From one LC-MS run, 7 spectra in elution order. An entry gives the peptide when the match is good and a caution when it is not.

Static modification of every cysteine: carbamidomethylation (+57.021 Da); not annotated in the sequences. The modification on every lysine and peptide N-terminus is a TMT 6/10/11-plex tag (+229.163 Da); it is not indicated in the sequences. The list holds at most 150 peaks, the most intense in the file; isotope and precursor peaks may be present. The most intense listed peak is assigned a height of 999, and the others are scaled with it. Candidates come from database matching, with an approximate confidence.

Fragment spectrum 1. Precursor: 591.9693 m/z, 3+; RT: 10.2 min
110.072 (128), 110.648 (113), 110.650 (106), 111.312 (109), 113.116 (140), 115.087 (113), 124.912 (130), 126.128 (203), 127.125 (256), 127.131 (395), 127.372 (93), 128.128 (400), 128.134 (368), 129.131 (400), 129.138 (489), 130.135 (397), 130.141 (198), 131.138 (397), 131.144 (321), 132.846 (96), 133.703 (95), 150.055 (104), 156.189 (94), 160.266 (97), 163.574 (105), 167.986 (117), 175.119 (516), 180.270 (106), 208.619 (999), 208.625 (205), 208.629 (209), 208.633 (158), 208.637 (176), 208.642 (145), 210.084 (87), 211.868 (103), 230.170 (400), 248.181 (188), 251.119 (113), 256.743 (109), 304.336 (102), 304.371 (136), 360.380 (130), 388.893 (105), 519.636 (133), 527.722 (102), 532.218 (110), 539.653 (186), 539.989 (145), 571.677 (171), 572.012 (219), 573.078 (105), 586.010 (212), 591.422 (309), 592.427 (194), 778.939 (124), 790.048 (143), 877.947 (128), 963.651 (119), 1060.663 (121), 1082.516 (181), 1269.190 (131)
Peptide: unknown
Measured neutral mass: 1772.886 Da

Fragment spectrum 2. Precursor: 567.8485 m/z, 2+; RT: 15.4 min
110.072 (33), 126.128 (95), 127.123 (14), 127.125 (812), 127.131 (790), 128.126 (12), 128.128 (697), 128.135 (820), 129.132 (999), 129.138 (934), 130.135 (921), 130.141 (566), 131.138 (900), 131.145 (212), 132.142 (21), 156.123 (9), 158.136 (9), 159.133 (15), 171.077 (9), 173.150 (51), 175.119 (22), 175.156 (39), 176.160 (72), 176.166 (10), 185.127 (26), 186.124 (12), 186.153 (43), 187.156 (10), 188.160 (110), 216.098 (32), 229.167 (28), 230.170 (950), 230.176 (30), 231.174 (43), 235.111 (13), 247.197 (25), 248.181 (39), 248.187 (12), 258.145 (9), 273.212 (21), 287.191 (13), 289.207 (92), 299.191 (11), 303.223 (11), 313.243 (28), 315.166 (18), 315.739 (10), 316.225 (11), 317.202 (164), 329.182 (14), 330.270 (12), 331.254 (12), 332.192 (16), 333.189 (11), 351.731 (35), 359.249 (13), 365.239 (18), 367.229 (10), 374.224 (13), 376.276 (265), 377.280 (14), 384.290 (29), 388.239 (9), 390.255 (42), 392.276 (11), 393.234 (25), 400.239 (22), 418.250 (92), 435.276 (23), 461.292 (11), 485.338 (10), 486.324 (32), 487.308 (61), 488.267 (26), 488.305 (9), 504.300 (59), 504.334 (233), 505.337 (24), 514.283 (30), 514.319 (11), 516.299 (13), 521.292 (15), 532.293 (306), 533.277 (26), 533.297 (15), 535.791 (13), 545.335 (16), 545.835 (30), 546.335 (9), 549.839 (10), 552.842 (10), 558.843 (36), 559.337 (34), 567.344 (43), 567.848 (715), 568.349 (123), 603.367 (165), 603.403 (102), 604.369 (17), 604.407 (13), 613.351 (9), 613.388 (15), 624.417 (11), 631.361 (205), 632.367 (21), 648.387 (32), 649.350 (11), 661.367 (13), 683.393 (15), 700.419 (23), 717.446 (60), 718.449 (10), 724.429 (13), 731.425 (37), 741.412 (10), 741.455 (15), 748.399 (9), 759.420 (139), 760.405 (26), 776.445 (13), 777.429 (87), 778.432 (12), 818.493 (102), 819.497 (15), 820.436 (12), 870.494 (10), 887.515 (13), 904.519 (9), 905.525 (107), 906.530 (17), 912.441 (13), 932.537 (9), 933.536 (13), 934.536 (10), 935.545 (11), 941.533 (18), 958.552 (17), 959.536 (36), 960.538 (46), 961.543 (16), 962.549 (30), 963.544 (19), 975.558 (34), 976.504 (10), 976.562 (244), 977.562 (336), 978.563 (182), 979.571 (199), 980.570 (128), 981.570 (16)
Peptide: unknown
Measured neutral mass: 1133.682 Da

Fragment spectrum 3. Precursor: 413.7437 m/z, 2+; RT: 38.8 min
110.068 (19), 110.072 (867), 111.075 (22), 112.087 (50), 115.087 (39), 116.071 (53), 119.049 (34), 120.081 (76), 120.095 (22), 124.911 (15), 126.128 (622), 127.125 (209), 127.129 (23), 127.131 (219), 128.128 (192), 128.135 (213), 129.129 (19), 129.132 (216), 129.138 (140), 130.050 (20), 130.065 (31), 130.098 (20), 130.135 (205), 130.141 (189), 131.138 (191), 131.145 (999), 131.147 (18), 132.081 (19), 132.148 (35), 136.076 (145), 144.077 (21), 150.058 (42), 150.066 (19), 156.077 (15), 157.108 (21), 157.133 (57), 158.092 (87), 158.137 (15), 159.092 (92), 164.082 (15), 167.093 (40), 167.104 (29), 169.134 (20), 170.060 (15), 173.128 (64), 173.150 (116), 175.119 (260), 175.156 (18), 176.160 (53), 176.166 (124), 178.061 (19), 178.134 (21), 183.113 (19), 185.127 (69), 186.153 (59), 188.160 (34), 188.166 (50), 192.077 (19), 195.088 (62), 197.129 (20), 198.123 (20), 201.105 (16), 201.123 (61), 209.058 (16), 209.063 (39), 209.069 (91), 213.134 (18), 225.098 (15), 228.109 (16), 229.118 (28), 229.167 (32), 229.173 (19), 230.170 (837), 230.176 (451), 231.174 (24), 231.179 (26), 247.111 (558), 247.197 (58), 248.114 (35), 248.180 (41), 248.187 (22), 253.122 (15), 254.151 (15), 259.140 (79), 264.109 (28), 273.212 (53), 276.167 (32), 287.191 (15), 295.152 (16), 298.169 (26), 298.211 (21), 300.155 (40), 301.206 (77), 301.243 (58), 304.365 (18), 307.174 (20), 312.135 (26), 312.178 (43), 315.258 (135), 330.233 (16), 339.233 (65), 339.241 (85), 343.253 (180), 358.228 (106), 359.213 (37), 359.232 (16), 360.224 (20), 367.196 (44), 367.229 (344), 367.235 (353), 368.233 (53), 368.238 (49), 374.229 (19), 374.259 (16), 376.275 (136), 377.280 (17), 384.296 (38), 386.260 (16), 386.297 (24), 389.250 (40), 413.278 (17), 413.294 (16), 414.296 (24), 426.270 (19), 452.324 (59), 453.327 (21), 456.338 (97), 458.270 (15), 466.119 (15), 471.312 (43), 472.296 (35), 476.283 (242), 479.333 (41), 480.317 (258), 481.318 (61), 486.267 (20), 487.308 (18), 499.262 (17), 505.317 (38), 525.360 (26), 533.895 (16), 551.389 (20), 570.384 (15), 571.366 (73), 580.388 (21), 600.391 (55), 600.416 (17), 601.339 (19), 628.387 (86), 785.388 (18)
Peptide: unidentified
Measured neutral mass: 825.473 Da

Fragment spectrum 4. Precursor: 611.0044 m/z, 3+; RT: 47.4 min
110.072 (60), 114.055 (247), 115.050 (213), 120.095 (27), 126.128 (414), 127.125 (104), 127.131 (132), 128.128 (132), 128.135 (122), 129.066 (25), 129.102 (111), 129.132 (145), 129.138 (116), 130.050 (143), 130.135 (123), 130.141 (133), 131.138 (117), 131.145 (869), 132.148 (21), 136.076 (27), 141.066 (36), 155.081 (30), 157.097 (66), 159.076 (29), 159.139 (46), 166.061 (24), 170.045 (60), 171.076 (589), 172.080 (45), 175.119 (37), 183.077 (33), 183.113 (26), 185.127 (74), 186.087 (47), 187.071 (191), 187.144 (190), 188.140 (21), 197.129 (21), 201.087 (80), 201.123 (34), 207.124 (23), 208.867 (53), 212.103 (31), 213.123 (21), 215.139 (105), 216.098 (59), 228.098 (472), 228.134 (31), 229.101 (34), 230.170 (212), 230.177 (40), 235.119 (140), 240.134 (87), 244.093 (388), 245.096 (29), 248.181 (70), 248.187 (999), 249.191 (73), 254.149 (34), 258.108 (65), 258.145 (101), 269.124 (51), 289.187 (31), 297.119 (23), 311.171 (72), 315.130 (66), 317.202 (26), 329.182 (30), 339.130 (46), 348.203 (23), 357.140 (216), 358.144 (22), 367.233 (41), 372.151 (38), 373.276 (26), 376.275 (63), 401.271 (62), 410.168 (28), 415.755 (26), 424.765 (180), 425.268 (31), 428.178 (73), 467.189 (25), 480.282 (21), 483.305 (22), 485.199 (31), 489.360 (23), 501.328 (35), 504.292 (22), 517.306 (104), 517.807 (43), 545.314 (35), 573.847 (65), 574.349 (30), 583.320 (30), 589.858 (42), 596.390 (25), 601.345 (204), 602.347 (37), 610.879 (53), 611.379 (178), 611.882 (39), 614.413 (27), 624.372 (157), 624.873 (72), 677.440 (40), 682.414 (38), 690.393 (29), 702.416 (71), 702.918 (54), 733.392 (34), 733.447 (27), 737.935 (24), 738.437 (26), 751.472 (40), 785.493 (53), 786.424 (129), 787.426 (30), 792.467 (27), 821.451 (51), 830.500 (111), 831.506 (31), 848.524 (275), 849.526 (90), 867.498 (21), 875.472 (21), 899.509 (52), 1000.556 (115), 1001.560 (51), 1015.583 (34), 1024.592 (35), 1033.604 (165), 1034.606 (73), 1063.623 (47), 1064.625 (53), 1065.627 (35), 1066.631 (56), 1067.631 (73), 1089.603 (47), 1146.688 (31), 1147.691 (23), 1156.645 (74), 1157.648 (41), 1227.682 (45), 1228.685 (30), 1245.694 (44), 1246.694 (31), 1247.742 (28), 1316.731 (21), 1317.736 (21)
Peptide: none found
Measured neutral mass: 1829.991 Da

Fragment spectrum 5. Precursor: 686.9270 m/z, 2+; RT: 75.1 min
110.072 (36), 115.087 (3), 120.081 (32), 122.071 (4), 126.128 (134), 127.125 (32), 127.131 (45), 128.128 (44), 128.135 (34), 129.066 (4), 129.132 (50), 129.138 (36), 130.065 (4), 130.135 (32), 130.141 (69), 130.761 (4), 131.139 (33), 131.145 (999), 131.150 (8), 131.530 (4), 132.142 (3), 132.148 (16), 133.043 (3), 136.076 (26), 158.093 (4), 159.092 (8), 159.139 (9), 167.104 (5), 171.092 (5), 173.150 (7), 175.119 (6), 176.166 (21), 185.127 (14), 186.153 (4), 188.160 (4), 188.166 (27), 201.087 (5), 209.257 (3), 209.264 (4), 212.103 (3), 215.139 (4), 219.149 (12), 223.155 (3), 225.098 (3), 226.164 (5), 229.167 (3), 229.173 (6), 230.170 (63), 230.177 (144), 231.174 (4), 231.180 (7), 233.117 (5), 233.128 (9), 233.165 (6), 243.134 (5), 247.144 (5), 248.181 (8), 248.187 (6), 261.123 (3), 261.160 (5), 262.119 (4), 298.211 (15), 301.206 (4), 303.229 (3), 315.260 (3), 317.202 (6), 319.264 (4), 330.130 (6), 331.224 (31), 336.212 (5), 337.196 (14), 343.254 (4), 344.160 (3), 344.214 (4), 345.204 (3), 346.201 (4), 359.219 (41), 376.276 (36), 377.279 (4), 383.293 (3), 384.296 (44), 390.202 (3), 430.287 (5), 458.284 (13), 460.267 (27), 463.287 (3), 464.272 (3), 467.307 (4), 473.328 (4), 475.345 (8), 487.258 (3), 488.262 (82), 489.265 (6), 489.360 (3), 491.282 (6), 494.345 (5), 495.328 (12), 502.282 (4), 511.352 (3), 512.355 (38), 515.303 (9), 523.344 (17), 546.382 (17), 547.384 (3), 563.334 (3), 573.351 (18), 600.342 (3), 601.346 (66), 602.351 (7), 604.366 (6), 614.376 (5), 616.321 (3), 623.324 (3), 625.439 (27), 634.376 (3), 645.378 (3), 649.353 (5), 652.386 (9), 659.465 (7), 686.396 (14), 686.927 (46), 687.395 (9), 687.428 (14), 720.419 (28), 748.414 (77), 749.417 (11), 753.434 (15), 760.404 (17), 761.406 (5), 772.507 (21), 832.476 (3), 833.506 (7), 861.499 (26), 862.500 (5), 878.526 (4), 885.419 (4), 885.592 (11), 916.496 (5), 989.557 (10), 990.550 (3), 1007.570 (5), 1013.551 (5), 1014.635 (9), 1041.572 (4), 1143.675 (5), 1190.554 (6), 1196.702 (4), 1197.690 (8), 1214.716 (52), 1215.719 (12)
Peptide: unassigned
Measured neutral mass: 1371.839 Da

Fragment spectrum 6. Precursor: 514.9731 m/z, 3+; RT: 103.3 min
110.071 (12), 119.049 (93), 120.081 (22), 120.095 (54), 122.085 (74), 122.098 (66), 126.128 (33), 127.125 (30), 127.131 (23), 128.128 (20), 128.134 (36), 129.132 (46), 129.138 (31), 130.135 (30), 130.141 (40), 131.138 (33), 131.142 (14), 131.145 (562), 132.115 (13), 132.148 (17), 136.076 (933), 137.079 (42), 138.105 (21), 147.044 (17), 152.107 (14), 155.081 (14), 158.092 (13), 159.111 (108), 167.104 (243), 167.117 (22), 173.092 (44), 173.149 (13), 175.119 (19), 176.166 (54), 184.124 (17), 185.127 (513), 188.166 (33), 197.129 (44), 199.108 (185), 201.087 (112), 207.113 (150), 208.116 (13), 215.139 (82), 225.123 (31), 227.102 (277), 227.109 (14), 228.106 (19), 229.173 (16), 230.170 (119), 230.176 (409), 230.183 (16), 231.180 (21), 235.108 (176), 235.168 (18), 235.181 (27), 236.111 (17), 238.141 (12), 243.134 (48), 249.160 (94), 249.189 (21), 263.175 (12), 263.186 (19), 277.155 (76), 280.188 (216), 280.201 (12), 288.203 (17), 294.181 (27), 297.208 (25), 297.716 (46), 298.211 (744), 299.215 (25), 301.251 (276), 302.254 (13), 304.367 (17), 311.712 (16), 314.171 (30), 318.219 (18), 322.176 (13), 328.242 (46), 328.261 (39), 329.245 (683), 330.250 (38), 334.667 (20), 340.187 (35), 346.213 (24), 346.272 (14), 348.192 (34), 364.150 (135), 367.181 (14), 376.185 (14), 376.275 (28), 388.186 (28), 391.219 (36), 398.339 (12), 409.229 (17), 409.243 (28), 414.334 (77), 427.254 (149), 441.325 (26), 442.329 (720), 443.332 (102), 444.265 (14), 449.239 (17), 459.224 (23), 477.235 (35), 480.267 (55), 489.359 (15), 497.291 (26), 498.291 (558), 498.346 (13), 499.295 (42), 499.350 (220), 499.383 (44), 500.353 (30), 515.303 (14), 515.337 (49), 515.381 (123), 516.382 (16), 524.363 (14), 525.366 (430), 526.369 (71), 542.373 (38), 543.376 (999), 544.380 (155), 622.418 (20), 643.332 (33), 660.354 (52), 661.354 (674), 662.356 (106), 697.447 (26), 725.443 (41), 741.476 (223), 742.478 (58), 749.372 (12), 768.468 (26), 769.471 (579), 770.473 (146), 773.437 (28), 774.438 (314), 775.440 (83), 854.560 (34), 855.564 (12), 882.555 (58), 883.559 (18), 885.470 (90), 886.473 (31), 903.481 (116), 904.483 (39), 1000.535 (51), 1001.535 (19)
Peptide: no confident match
Measured neutral mass: 1541.897 Da

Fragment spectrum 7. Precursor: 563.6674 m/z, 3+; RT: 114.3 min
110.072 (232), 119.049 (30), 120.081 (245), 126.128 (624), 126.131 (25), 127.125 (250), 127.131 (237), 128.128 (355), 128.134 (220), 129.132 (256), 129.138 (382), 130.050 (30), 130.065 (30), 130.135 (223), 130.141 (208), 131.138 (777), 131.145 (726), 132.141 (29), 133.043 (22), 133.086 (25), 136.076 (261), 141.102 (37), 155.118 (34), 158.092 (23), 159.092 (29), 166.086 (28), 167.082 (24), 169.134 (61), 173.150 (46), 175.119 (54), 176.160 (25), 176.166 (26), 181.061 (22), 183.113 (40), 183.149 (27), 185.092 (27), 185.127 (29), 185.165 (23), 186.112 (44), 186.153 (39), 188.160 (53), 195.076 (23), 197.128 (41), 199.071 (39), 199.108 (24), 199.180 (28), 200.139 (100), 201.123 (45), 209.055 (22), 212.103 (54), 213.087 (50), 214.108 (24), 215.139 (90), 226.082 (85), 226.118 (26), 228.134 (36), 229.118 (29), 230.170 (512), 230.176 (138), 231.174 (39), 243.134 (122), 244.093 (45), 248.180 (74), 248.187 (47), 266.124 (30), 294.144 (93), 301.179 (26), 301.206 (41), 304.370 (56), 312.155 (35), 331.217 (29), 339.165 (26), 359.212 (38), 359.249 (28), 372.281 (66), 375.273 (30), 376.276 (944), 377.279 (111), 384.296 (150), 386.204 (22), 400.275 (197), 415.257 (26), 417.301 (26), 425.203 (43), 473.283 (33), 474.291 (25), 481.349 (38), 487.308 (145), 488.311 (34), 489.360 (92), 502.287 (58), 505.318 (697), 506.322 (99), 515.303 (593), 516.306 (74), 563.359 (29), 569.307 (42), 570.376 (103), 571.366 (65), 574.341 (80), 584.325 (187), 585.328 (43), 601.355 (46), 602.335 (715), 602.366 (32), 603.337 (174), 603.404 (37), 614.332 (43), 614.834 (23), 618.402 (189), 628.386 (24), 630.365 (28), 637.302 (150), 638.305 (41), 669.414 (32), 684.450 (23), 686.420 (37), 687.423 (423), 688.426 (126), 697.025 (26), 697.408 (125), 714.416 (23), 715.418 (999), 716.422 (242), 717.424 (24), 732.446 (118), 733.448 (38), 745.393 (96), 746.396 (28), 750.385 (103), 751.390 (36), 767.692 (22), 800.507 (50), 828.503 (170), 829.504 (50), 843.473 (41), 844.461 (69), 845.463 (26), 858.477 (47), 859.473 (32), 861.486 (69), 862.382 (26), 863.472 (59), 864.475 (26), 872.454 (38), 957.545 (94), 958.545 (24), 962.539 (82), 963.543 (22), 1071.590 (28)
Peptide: unassigned
Measured neutral mass: 1687.980 Da

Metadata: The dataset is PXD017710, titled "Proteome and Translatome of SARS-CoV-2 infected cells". This one is from Homo sapiens. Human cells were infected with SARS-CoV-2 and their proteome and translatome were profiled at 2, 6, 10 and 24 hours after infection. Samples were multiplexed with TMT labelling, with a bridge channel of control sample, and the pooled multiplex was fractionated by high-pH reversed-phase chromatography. The sample: run type: fraction series; material: cells; fraction: 4. Protease: trypsin. Instrument = Q Exactive HF; fragmentation = HCD.